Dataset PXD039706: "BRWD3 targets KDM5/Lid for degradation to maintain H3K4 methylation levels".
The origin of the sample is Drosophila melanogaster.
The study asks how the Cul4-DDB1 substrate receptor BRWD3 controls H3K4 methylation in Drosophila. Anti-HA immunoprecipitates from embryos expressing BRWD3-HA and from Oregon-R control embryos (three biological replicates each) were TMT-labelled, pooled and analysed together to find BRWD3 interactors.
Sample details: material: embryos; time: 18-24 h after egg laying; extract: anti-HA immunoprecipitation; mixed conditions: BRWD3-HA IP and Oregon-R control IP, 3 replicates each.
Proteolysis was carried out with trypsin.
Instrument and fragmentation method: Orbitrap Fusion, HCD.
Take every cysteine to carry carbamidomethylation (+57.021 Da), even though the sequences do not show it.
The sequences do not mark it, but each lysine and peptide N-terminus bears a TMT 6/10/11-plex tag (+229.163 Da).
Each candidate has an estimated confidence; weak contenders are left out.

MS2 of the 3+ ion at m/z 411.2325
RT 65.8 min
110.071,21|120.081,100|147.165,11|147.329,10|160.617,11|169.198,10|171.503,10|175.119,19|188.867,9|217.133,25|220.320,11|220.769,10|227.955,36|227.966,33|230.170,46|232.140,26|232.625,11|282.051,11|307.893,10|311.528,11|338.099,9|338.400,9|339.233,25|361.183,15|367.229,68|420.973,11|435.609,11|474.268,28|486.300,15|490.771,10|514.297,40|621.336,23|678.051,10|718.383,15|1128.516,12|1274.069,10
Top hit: HFPFLEGR (99%)
Modifications: only the fixed ones
Calculated mass: 1230.6712 Da
Share of listed intensity explained: 60%
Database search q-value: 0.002
Source protein: Protein ROP (Rop, Q07327)
Species: Drosophila melanogaster
Observed mass: 1230.676 Da
Peak labels: 120.081 imm(F), 367.229 b1, 230.170 whole tag, 514.297 b2, 474.268 y4, 232.140 y2, 339.233 a1, 621.336 y5, 110.071 imm(H), 175.119 y1, 486.300 a2, 718.383 y6, 361.183 y3